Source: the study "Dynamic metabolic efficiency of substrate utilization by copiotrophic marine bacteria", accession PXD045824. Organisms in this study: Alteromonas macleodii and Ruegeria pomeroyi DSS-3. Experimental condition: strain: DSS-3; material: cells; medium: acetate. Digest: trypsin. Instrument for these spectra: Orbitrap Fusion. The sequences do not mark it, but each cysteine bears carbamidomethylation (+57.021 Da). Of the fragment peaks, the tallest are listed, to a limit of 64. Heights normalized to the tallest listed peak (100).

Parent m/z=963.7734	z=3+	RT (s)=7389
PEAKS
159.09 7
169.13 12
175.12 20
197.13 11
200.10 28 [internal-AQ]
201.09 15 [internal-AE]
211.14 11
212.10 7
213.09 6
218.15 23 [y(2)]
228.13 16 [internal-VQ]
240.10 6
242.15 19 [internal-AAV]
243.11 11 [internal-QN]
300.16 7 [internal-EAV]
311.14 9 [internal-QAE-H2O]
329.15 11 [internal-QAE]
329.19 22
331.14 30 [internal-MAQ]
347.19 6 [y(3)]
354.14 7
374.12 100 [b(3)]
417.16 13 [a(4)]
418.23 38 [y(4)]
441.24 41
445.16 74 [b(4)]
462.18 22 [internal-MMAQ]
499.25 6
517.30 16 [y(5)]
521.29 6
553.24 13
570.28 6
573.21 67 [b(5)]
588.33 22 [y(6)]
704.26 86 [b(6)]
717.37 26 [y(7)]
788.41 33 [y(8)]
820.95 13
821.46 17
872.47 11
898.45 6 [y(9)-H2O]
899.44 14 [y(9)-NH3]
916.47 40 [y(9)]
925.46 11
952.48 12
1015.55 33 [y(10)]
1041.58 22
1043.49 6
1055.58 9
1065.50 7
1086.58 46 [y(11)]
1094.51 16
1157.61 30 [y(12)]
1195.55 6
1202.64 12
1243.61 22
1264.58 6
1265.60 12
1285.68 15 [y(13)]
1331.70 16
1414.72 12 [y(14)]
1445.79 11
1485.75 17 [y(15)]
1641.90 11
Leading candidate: (-17.03)-QMMAQMMAQQNQAEQAAVQAEAVAEAK
Confidence: 99%
Modified residues: cyclisation to pyroglutamate on the N-terminus
Matched intensity: 69%
Protein's organism: Ruegeria pomeroyi
Stretches of unproven order: Q1-M3, M7-Q12, A26-K27